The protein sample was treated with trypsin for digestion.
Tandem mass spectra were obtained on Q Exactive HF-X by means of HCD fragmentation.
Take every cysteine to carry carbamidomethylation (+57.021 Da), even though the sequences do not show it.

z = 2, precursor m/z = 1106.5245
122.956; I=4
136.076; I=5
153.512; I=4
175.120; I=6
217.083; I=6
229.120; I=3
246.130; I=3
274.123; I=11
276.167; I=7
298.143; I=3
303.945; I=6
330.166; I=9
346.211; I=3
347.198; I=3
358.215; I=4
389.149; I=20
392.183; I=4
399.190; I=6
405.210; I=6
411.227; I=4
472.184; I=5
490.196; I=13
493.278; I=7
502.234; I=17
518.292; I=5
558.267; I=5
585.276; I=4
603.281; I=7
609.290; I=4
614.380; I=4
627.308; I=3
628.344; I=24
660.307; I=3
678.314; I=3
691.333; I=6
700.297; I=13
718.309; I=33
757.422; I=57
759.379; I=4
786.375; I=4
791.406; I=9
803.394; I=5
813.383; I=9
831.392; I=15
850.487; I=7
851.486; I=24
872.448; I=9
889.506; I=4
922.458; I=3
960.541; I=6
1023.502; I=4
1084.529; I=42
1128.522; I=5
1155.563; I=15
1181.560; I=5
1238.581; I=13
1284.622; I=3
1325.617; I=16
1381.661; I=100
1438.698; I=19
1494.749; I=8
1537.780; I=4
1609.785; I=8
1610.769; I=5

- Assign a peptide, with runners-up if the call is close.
  SELCLDLPEAPDDPAALETR (prob. 99%)

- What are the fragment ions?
  y1 = 175.120; b2 = 217.083; internal LD = 229.120; internal LC = 274.123; y2 = 276.167; internal PEA = 298.143; b3 = 330.166; internal CLD = 389.149; y3 = 405.210; internal LPEA = 411.227; b4-H2O = 472.184; b4 = 490.196; internal LCLD = 502.234; y4 = 518.292; b5-H2O = 585.276; b5 = 603.281; y13²⁺ = 691.333; b6-H2O = 700.297; b6 = 718.309; y7 = 757.422; a7 = 803.394; b7-H2O = 813.383; b7 = 831.392; y8 = 872.448; y10 = 1084.529; b10 = 1128.522; y11 = 1155.563; y12 = 1284.622; y13 = 1381.661; y14 = 1494.749; y15 = 1609.785

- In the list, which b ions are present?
  b2, b3, b4, b5, b6, b7 and b10.

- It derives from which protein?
  KN motif and ankyrin repeat domain-containing protein 2 (Kank2, Q8BX02), residues 248 to 267.

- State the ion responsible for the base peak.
  The ion observed at m/z 1381.661 is y13. It represents the last 13 residues (PEAPDDPAALETR), charge 1+.